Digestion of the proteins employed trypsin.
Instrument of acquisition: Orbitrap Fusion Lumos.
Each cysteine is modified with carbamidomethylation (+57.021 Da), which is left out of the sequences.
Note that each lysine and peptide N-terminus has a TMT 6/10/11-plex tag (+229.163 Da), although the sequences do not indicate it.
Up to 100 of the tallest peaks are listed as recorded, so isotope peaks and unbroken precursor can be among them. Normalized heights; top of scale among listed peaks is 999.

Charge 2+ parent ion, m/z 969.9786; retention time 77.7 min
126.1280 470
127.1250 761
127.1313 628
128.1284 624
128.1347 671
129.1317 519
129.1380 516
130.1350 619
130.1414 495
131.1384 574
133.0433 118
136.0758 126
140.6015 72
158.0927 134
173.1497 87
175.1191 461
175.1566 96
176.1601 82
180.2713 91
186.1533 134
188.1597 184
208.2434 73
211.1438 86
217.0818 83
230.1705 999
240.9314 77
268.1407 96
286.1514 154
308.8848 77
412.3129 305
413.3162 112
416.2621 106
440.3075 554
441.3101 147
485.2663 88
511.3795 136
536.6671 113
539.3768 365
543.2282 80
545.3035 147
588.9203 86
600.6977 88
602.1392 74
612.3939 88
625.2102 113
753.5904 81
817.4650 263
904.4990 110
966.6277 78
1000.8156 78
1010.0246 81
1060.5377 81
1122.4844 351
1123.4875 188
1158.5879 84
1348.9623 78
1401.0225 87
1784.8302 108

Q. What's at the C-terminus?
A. R, that is, arginine.

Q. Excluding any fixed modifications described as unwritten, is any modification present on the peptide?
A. No, none.

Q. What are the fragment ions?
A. y1 175.1191 | y3 416.2621 | y4 545.3035 | y9 1122.4844 | b2 440.3075 | b3 539.3768 | b5 817.4650 | b6 904.4990 | y1-NH3 158.0927 | y2-NH3 286.1514 | a2 412.3129 | a3 511.3795 | int(SE) 217.0818 | imm(C(cam)) 133.0433 | imm(Y) 136.0758 | tag ion 230.1705 | reporter 126.1280 | reporter 127.1250 | reporter 127.1313 | reporter 128.1284 | reporter 128.1347 | reporter 129.1317 | reporter 129.1380 | reporter 130.1350 | reporter 130.1414 | reporter 131.1384 | a2 13C 413.3162 | b2 13C 441.3101 | y9 13C 1123.4875

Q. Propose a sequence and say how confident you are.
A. PIVYDSCNSEEIQR, probability 99%

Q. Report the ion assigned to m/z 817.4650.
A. You are looking at b5 at m/z 817.4650, which corresponds to the first 5 residues (PIVYD), charge 1+.

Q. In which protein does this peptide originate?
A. Nesprin-1 (Syne1, Q6ZWR6), residues 7914 to 7927.

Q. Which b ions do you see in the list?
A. b2, b3, b5 and b6.